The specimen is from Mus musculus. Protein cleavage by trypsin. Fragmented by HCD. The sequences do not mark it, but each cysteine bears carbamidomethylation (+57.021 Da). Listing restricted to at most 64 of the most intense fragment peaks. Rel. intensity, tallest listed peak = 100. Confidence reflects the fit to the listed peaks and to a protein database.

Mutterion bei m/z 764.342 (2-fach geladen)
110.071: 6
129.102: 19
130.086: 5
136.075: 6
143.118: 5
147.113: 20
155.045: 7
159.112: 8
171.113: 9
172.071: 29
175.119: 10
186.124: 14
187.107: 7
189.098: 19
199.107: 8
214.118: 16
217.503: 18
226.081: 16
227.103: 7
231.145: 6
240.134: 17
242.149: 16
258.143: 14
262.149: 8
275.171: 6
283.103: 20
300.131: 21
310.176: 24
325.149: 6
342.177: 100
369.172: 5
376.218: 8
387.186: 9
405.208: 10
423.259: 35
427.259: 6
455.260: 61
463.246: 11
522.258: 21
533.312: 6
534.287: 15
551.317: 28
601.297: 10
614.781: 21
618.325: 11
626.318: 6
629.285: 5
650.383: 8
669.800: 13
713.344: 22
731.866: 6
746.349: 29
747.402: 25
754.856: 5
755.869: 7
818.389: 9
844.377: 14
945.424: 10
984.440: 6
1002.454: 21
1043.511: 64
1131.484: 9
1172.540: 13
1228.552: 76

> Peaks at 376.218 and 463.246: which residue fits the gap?
Here the gap is 87.028, a match for serine (S) with its residue mass of 87.032.

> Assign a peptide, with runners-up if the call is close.
GNQPEGTMSYSTQK [0.99]

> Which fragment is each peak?
147.113 y1 | 275.171 y2 | 376.218 y3 | 463.246 y4 | 626.318 y5 | 713.344 y6 | 844.377 y7 | 945.424 y8 | 1002.454 y9 | 1131.484 y10 | 1228.552 y11 | 614.781 y11^2 | 172.071 b2 | 300.131 b3 | 129.102 y1-18 | 130.086 y1-17 | 258.143 y2-17 | 984.440 y9-18 | 669.800 y12-18^2 | 155.045 b2-17 | 283.103 b3-17 | 136.075 imm. Y

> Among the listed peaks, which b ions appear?
b2 and b3.

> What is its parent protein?
E3 ubiquitin-protein ligase DTX3L (Dtx3l, Q3UIR3), residues 616 to 629.

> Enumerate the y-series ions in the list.
y1, y2, y3, y4, y5, y6, y7, y8, y9, y10 and y11.

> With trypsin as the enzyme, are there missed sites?
Count: 0.